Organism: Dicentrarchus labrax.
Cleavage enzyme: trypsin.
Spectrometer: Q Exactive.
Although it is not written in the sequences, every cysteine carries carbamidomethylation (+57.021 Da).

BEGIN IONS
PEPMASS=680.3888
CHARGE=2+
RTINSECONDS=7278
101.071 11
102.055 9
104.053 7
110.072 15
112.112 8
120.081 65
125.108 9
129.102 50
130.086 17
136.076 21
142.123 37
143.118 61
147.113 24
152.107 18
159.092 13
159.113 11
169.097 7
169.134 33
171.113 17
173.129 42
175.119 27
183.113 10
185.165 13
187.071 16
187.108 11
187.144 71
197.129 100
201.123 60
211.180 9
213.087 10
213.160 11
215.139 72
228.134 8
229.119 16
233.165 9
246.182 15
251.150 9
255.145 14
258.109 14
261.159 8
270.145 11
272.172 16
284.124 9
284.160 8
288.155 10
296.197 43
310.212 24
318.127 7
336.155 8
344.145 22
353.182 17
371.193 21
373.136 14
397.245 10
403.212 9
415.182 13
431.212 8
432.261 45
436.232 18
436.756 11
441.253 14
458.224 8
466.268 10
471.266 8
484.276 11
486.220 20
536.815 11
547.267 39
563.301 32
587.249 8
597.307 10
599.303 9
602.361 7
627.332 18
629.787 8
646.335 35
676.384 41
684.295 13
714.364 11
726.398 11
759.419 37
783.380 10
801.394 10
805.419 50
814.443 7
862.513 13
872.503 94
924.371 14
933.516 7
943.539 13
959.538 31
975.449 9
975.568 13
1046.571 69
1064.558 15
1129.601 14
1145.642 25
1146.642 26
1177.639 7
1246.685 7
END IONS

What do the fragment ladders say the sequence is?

The neutral mass of the precursor (m/z 680.3888, 2+) is 1358.763 Da.

Stepping through the y ions from the C-terminus, beginning from water plus a proton (19.018):
y1 147.113: +128.095 = K
y2 246.182: +99.069 = V
y3 432.261: +186.079 = W
y4 563.301: +131.040 = M
y5 676.384: +113.083 = L/I
y7 872.503: +196.119 = a gap consistent with P + V
y8 959.538: +87.035 = S
y9 1046.571: +87.033 = S
y10 1145.642: +99.071 = V
y11 1246.685: +101.043 = T
Subtract the last y ion from the whole peptide (MH+): 113.09 = L/I

Reading, N- to C-terminus: LTVSS<196.119>LMWVK (unresolved stretches are given as masses). Any L could be I.

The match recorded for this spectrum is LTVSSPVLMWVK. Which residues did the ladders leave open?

Gap 196.119 -> PV (196.121)
The peptide's calculated mass is 1358.763 Da.

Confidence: 0.99
Assigned peaks:
104.053: imm M
129.102: y1-H2O+
130.086: y1-NH3+
147.113: y1+
159.092: imm W
187.144: a2+
197.129: b2-H2O+
215.139: b2+
246.182: y2+
270.145: internal TVS-H2O
284.160: internal SPV
288.155: internal TVS
296.197: b3-H2O+
310.212: internal PVL
371.193: internal VSSP
397.245: internal SPVL
431.212: internal LMW
432.261: y3+
436.756: y7++
441.253: internal PVLM
471.266: y8-H2O++
563.301: y4+
627.332: internal PVLMW
676.384: y5+
726.398: internal PVLMWV
872.503: y7+
959.538: y8+
1046.571: y9+
1145.642: y10+
1146.642: y10+ M+1
1246.685: y11+